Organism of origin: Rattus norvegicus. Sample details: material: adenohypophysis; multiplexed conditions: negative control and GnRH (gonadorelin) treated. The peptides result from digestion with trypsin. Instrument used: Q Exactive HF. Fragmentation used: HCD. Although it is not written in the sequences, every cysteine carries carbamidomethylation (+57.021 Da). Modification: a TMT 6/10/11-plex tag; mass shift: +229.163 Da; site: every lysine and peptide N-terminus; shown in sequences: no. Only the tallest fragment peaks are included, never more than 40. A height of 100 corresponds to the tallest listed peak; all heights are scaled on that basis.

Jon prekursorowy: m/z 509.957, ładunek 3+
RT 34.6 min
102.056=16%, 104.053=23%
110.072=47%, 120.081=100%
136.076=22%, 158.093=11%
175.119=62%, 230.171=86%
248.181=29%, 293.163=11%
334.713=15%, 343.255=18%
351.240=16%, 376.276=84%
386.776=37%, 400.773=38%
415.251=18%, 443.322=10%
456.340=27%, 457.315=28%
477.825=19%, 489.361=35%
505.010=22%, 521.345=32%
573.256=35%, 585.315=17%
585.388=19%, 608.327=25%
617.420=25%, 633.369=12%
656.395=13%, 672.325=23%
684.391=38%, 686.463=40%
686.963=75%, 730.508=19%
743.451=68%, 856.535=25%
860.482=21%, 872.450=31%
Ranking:
  LLETGLVNM[+15.9949]HR (prob. 99%)
PTMs: oxidation on M9
Bond coverage: 6 of 10
Measured neutral mass: 1526.849 Da
What each peak is:
102.056=16% [E immonium], 104.053=23% [M immonium]
110.072=47% [H immonium], 120.081=100% [unknown]
136.076=22% [unknown], 158.093=11% [y1-NH3]
175.119=62% [y1], 230.171=86% [tag ion]
248.181=29% [unknown], 293.163=11% [unknown]
334.713=15% [unknown], 343.255=18% [b1]
351.240=16% [unknown], 376.276=84% [unknown]
386.776=37% [unknown], 400.773=38% [unknown]
415.251=18% [unknown], 443.322=10% [unknown]
456.340=27% [b2], 457.315=28% [unknown]
477.825=19% [unknown], 489.361=35% [unknown]
505.010=22% [unknown], 521.345=32% [unknown]
573.256=35% [y4], 585.315=17% [unknown]
585.388=19% [unknown], 608.327=25% [y5-CH4SO]
617.420=25% [unknown], 633.369=12% [unknown]
656.395=13% [unknown], 672.325=23% [y5]
684.391=38% [unknown], 686.463=40% [unknown]
686.963=75% [unknown], 730.508=19% [unknown]
743.451=68% [b5], 856.535=25% [b6]
860.482=21% [unknown], 872.450=31% [unknown]